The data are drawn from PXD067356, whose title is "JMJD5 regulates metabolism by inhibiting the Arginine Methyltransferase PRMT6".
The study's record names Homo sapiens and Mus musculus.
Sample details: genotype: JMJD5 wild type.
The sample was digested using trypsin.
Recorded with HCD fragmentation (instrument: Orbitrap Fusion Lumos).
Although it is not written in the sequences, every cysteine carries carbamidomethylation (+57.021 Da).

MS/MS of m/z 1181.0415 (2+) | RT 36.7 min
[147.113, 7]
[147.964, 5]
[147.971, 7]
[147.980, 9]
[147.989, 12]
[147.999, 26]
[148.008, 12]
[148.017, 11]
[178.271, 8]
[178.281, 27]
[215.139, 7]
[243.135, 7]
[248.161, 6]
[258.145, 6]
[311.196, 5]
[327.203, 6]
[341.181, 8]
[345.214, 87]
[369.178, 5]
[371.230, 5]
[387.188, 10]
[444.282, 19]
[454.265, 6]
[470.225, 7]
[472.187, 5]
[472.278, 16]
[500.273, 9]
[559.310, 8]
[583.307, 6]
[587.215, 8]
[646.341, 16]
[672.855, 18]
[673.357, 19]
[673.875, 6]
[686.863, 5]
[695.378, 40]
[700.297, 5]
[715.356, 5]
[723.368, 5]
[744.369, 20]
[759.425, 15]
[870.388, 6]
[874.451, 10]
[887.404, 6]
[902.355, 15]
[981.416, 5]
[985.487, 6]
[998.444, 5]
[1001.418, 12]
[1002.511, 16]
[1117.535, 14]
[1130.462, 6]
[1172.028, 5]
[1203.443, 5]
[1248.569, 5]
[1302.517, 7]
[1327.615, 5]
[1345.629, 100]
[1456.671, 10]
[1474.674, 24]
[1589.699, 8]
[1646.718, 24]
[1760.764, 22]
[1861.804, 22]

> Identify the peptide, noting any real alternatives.
LESGLTNGDEPMDQDLSDVPTK
Est. probability: 99%

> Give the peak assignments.
1345.629 → y12
345.214 → y3
1646.718 → y15
1474.674 → y13
1760.764 → y16
1861.804 → y17
444.282 → y4
472.278 → a5
1002.511 → y9
646.341 → y6
759.425 → y7
1117.535 → y10
874.451 → y8
387.188 → b4
1456.671 → y13-H2O
500.273 → b5
1589.699 → y14
559.310 → y5
587.215 → internal PMDQD
147.113 → y1
215.139 → a2
243.135 → b2
583.307 → b6-H2O
258.145 → internal SGL
327.203 → y3-H2O
870.388 → b9-NH3
985.487 → y9-NH3
887.404 → b9
248.161 → y2
369.178 → b4-H2O
1172.028 → parent-H2O^2
1248.569 → y11
715.356 → b7
700.297 → internal PMDQDL
472.187 → internal PMDQ
998.444 → b10-H2O
1327.615 → y12-H2O

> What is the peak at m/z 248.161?
At m/z 248.161 the ion is y2, which denotes the last 2 residues (TK), charge 1+.

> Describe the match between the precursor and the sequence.
The expected m/z is 1181.0418, making the error -0.2 ppm.

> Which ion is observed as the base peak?
It is y12 at m/z 1345.629: the last 12 residues (PMDQDLSDVPTK), charge 1+.

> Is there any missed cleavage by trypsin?
No.